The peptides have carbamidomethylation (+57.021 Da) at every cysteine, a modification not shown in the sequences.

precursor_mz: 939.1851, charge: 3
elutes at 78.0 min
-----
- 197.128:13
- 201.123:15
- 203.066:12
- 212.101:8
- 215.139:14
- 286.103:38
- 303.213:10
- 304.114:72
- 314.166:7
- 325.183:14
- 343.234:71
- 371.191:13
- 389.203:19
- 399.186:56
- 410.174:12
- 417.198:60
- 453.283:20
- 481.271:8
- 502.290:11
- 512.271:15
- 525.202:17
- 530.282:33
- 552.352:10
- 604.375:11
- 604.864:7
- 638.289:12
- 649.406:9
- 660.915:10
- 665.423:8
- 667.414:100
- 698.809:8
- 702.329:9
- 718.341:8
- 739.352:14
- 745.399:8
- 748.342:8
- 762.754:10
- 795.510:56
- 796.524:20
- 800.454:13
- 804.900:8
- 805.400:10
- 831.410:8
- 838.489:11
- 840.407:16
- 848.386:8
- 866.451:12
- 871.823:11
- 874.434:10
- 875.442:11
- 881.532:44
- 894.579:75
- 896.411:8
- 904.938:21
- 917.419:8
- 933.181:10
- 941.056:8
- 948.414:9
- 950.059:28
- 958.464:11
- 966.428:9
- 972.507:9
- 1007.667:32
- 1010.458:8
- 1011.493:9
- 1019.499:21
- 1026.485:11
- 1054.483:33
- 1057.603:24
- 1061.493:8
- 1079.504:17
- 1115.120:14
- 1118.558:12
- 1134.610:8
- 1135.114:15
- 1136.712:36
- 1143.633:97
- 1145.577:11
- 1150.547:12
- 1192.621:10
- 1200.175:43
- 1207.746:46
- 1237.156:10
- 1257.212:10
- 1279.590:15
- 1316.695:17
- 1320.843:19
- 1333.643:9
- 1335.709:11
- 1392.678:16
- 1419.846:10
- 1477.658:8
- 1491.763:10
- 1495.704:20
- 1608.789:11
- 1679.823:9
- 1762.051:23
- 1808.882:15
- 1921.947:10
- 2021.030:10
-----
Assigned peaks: 197.128 int. PV, 203.066 b_2, 215.139 int. TL, 286.103 b_3-H2O, 304.114 b_3, 343.234 y_3, 389.203 a_4, 399.186 b_4-H2O, 417.198 b_4, 453.283 int. KPNI, 502.290 a_5, 512.271 b_5-H2O, 530.282 b_5, 604.375 y_11 2+, 660.915 y_12 2+, 667.414 y_6, 698.809 b_14 2+, 702.329 b_7, 739.352 b_15-H2O 2+, 748.342 b_15 2+, 795.510 y_7, 804.900 b_16 2+, 805.400 b_16 2+ isotope, 831.410 b_17-H2O 2+, 840.407 b_17 2+, 871.823 y_25 3+, 881.532 y_17 2+, 894.579 y_8, 896.411 b_18-NH3 2+, 904.938 b_18 2+, 917.419 b_9, 933.181 precursor-H2O 3+, 941.056 y_18-H2O 2+, 950.059 y_18 2+, 1007.667 y_9, 1026.485 a_10, 1054.483 b_10, 1057.603 y_20 2+, 1115.120 y_21 2+, 1134.610 y_22-H2O 2+, 1135.114 y_22-NH3 2+, 1136.712 y_10, 1143.633 y_22 2+, 1200.175 y_23 2+, 1207.746 y_11, 1237.156 b_24 2+, 1320.843 y_12, 1495.704 b_15, 1608.789 b_16, 1679.823 b_17, 1762.051 y_17, 1808.882 b_18, 1921.947 b_19, 2021.030 b_20
Sequence: SDTLLGDSQHPSASVLAEIVKPNIPVK
Match probability: 90%
Modified residues: none
Precursor error: +7.4 ppm
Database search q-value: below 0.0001

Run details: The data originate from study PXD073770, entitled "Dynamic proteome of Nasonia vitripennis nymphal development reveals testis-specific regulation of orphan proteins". Biological source: Nasonia vitripennis. Digestion protease: trypsin. Recorded on Q Exactive HF.